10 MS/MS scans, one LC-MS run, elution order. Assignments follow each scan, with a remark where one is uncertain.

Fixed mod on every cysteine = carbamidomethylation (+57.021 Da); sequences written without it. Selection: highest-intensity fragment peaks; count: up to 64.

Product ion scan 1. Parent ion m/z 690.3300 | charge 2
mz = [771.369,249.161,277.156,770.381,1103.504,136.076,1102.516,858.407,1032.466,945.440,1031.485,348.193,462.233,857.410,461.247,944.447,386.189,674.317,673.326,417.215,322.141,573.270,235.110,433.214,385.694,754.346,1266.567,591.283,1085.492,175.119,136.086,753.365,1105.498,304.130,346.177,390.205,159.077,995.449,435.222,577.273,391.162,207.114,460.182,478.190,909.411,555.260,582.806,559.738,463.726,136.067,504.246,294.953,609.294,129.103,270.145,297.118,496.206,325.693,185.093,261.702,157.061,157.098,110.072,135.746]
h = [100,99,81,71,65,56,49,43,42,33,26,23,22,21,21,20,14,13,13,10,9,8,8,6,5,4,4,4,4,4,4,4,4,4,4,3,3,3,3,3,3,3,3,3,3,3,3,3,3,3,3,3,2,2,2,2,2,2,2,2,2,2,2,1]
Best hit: IYASSSPPDTGQ(+0.98)R
Estimated confidence: very strong
Ion assignments: immonium Y 136.076, internal SP-CO 157.098, internal AS 159.077, y1 175.119, internal SP 185.093, internal YA-CO 207.114, internal YA 235.110, a2 249.161, b2 277.156, internal YAS-H2O 304.130, internal YAS 322.141, b3 348.193, y7^2+ 386.189, b4-H2O 417.215, b4 435.222, y4 462.233, b5-H2O 504.246, b6-H2O 591.283, b6 609.294, y6 674.317, y7-H2O 753.365, y7-NH3 754.346, y7 771.369, y8 858.407, y9 945.440, y10 1032.466, y11-H2O 1085.492, y11 1103.504, y12 1266.567

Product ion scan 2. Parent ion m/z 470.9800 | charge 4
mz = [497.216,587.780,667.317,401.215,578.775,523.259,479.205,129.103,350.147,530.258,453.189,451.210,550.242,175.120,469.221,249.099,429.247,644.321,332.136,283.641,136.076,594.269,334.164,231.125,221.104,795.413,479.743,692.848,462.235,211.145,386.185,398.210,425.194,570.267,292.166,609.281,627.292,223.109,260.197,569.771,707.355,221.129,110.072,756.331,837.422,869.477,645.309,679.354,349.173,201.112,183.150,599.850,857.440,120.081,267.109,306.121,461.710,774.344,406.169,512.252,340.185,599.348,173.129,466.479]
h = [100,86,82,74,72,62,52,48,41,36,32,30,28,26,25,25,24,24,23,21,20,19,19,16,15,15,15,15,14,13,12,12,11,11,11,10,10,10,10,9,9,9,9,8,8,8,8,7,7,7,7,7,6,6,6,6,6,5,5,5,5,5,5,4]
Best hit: (-17.03)-QHTFPLESYKHEPER
Estimated confidence: very strong
Ion assignments: immonium H 110.072, immonium F 120.081, immonium Y 136.076, y1 175.120, internal PL-CO 183.150, y3^2+ 201.112, internal PL 211.145, a2 221.104, y5^3+ 223.109, b2 249.099, internal HE 267.109, internal YK 292.166, b3-H2O 332.136, y5^2+ 334.164, internal PLE 340.185, y8^3+ 349.173, b3 350.147, internal HTF 386.185, y6^2+ 398.210, y3 401.215, y11^3+ 462.235, precursor-H2O^4+ 466.479, a4 469.221, b4-H2O 479.205, y7^2+ 479.743, b4 497.216, y4-H2O 512.252, y8^2+ 523.259, y4 530.258, y9-H2O^2+ 578.775, y9^2+ 587.780, b5 594.269, y10^2+ 644.321, y5 667.317, a6 679.354, y11^2+ 692.848, b6 707.355, y6 795.413

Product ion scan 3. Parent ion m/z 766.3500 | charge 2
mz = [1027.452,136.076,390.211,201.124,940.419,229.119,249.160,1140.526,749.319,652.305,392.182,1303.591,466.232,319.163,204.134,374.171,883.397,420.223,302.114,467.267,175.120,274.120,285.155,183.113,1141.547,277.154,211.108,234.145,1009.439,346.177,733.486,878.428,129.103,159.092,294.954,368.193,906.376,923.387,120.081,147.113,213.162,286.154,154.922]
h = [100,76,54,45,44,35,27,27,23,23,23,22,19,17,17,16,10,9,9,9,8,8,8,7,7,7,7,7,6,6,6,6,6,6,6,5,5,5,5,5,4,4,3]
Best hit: EVYLSGSFNN(+0.98)WSK
Estimated confidence: weak
Also possible: EVYLSGSFN(+0.98)NWSK [very weak]
These differ only in where the modification sits.
Ion assignments for the first candidate: immonium F 120.081, y1-H2O 129.103, immonium Y 136.076, y1 147.113, immonium W 159.092, a2 201.124, b2-H2O 211.108, b2 229.119, y2 234.145, internal YL-CO 249.160, internal WS 274.120, internal YL 277.154, internal N(+0.98)W 302.114, b3-H2O 374.171, b3 392.182, y3 420.223, y11^2+ 652.305, y7 883.397, y8-NH3 923.387, y8 940.419, y9-H2O 1009.439, y9 1027.452, y10 1140.526, y11 1303.591

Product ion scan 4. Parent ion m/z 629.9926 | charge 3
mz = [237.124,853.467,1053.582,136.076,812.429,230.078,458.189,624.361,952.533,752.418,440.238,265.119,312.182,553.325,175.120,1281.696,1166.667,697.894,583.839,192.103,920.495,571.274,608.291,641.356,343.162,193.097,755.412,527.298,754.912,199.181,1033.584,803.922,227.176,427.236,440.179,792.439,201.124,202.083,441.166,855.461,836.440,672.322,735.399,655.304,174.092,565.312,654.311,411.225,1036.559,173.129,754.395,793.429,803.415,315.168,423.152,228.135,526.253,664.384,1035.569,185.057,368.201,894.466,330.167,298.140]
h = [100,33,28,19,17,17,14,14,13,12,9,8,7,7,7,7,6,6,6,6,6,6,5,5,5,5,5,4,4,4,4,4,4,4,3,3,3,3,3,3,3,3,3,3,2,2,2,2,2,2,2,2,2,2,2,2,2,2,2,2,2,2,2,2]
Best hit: TYN(+0.98)NLDITVTQALQHR
Estimated confidence: weak
Also possible: TYNN(+0.98)LDITVTQALQHR [very weak]
These differ only in where the modification sits.
Ion assignments for the first candidate: immonium Y 136.076, internal TV-CO 173.129, y1 175.120, internal TV 201.124, internal N(+0.98)N-CO 202.083, internal NL 228.135, internal N(+0.98)N 230.078, a2 237.124, b2 265.119, y2 312.182, internal DIT 330.167, internal N(+0.98)NL 343.162, y6-NH3^2+ 368.201, y7^2+ 427.236, y3 440.238, internal N(+0.98)NLD 458.189, y9^2+ 527.298, y4 553.325, y10^2+ 583.839, y5 624.361, y11^2+ 641.356, y12^2+ 697.894, y6-NH3 735.399, y6 752.418, y13^2+ 754.912, y13^2+ 13C 755.412, y14-H2O^2+ 803.415, y14-NH3^2+ 803.922, y14^2+ 812.429, y7-NH3 836.440, y7 853.467, y8 952.533, y9-H2O 1035.569, y9-NH3 1036.559, y9 1053.582, y10 1166.667, y11 1281.696

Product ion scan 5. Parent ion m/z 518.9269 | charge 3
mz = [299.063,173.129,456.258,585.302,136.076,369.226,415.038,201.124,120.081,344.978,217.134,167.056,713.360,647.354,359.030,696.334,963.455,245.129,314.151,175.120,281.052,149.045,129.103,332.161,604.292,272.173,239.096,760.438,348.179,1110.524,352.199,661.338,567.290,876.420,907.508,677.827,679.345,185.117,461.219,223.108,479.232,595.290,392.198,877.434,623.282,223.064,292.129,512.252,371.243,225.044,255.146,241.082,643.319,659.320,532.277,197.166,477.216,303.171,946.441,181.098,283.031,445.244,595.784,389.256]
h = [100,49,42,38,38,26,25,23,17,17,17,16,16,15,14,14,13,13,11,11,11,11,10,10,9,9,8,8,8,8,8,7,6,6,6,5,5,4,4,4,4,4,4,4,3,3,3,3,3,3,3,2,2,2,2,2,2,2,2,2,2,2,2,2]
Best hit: TVFPFSYQESPPR
Estimated confidence: very strong
Ion assignments: immonium F 120.081, immonium Y 136.076, a2 173.129, y1 175.120, y3^2+ 185.117, b2 201.124, internal FP-CO 217.134, internal FP 245.129, y2-NH3 255.146, y2 272.173, internal YQ 292.129, internal PFS-H2O 314.151, internal PFS 332.161, y6-H2O^2+ 348.179, y3-NH3 352.199, y3 369.226, internal FPF 392.198, b4 445.244, y4 456.258, internal FPFS 479.232, y5-H2O 567.290, y5 585.302, y10-H2O^2+ 595.290, y10-NH3^2+ 595.784, y10^2+ 604.292, internal PFSYQ 623.282, b6-H2O 661.338, y11^2+ 677.827, b6 679.345, y6-NH3 696.334, y6 713.360, y7 876.420, y8 963.455, y9 1110.524

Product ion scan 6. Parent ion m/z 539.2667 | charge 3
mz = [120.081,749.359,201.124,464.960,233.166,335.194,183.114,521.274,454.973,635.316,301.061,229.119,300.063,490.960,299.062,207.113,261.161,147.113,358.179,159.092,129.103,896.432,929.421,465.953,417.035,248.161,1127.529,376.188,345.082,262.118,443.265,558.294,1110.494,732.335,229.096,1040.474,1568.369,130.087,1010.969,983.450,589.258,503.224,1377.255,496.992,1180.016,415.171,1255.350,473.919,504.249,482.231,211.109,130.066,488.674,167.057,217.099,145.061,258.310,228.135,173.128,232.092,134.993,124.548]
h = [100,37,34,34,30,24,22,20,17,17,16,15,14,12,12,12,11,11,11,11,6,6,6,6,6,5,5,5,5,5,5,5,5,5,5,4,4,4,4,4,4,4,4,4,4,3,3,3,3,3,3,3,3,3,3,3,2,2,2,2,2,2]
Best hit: EVFISGSFNNWSTK
Estimated confidence: very strong
Ion assignments: immonium F 120.081, y1-H2O 129.103, y1-NH3 130.087, internal SG 145.061, y1 147.113, a2 201.124, b2-H2O 211.109, internal NN 229.096, b2 229.119, internal SGS 232.092, internal FI-CO 233.166, y2 248.161, internal FI 261.161, internal FN 262.118, y3 335.194, b3-H2O 358.179, b3 376.188, internal NNW 415.171, y4-NH3 504.249, y4 521.274, b5-H2O 558.294, y5 635.316, y6-NH3 732.335, y6 749.359, y7 896.432, y9 1040.474, y10-NH3 1110.494

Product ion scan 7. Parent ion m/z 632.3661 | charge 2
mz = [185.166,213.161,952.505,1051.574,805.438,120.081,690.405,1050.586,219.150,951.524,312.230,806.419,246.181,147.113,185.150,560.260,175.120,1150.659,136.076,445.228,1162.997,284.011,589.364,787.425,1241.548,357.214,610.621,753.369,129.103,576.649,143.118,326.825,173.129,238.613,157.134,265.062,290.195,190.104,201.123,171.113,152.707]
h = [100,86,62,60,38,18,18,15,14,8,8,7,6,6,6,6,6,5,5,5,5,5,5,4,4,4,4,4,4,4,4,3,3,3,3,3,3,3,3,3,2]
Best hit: LVVFDTTLQ(+0.98)VK
Estimated confidence: very strong
Ion assignments: immonium F 120.081, y1-H2O 129.103, y1 147.113, a2 185.166, b2 213.161, y2 246.181, b3 312.230, y3-H2O 357.214, internal TTLQ(+0.98) 445.228, y5 589.364, y6 690.405, y7-H2O 787.425, y7 805.438, y8 952.505, y9 1051.574

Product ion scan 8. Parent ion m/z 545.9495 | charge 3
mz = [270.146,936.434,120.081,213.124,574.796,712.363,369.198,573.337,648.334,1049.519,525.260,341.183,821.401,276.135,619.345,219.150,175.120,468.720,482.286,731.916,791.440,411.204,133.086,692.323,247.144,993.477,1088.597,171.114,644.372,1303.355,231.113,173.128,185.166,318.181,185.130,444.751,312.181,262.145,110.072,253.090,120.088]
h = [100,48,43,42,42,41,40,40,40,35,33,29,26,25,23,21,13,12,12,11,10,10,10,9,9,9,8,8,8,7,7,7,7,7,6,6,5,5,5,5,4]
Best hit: (+42.01)-GLGAFVIDSDHLGHR
Estimated confidence: very strong
Ion assignments: immonium H 110.072, immonium F 120.081, internal LG 171.114, y1 175.120, a2 185.130, b2 213.124, internal FV-CO 219.150, internal FV 247.144, b3 270.146, internal GAF 276.135, y2 312.181, internal AFV 318.181, b4 341.183, y3 369.198, y7^2+ 411.204, y8^2+ 468.720, y4 482.286, y9^2+ 525.260, y10^2+ 574.796, y5 619.345, y11^2+ 648.334, y13^2+ 712.363, y7 821.401, y8 936.434, y9 1049.519

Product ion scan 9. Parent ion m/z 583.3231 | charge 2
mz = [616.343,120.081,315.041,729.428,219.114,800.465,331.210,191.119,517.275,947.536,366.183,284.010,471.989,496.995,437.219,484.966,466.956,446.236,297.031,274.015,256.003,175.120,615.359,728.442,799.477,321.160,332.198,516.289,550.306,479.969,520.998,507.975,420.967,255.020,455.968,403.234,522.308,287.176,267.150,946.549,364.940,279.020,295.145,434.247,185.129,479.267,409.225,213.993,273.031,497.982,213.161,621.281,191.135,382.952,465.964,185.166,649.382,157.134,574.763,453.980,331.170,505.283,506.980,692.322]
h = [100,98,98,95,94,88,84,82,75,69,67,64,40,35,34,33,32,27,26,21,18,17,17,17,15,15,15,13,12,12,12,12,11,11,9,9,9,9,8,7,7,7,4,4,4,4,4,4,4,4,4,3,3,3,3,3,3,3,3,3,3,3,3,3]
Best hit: AFFALVAN(+0.98)GVR
Estimated confidence: very strong
Ion assignments: immonium F 120.081, internal AL-CO 157.134, y1 175.120, internal AL 185.129, internal LV-CO 185.166, a2 191.119, internal LV 213.161, b2 219.114, internal FF-CO 267.150, internal FF 295.145, y3 331.210, internal FAL 332.198, b3 366.183, a4 409.225, b4 437.219, y4 446.236, internal FFAL 479.267, y5 517.275, a5 522.308, b5 550.306, y6 616.343, y7 729.428, y8 800.465, y9 947.536

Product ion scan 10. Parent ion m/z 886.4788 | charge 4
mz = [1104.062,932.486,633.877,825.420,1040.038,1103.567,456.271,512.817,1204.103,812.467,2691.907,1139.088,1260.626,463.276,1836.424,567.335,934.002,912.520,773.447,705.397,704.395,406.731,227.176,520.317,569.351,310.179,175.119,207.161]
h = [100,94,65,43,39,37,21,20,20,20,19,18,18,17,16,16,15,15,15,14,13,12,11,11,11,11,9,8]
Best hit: KRDDILAVLLEAGADVTITNNNGFNALHHAALR
Estimated confidence: strong
Ion assignments: y1 175.119, internal IL 227.176, b7^2+ 406.731, b8^2+ 456.271, b9^2+ 512.817, y5 567.335, b10^2+ 569.351, b11^2+ 633.877, y6 704.395, b7 812.467, y15^2+ 825.420, y17^2+ 932.486, y21^2+ 1103.567, y22^2+ 1139.088

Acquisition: The sample was sourced from Homo sapiens. Proteolysis: trypsin. Fragmentation used: HCD.